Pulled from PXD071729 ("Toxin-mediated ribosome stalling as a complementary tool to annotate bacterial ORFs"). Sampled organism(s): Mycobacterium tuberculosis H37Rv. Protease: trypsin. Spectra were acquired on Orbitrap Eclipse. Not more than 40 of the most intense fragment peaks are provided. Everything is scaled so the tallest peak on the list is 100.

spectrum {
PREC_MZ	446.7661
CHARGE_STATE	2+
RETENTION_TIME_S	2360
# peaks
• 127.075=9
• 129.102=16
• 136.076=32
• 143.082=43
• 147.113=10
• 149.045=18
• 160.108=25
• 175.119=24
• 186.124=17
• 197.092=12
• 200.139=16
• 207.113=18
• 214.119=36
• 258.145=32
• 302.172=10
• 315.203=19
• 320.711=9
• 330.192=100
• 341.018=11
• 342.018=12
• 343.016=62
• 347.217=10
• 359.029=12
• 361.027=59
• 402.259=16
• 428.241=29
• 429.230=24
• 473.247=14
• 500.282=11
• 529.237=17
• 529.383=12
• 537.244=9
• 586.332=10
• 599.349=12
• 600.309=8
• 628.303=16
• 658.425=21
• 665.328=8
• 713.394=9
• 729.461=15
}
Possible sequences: {"YAELIKR": "99%"}
PTMs: none; Explained intensity: 16%; Organism: Mycobacterium tuberculosis; Measured neutral mass: 891.518 Da; Order not shown by the fragments: L4-K6
Annotated peaks: y1 at 175.119, y4 at 529.383, y5 at 658.425, y6 at 729.461, y5-H2O++ at 320.711, a2 at 207.113, immonium Y at 136.076